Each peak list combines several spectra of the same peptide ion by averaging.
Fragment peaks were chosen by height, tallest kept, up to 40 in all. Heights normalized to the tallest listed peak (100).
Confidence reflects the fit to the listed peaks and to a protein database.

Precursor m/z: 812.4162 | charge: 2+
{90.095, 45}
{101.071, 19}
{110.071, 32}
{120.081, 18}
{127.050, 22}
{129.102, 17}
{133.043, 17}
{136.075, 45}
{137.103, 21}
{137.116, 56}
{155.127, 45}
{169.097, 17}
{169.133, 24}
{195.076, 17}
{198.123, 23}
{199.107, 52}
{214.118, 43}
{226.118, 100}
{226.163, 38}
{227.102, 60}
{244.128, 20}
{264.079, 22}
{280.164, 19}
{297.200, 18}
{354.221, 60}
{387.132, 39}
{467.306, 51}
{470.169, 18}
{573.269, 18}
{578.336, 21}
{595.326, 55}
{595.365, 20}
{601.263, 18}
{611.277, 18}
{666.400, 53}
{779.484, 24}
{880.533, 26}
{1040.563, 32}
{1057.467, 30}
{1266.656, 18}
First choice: GSVNPEC(+57.02)TLAQLGAAK(+8.01)
Confidence: 0.99
Modified residues: carbamidomethylation on C7 and a heavy SILAC label on K16; Elemental formula: C61[13C]6H114N18[15N]2O24S; Calculated mass: 1622.8178 Da; Intensity explained: 66%; Bond coverage: 12 of 15; Protein's organism: Escherichia coli; Residues the ladder does not order: G1-V3, P5-E6
Fragment annotation:
mz,ion
226.118,b3-18
227.102,PE internal
354.221,y4
137.116,y1-18
666.400,y7
199.107,PE-28 internal
467.306,y5
155.127,y1
214.118,VN internal
387.132,PEC(+57.02) internal
226.163,y2
1040.563,y10
880.533,y9
779.484,y8
127.050,b2-18
578.336,y6-17
595.365,y6
244.128,b3
101.071,Q immonium
1266.656,y12
297.200,y3
601.263,PEC(+57.02)TL internal
133.043,C(cam) immonium

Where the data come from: Source organism: Escherichia coli. Fragment ions were generated by HCD.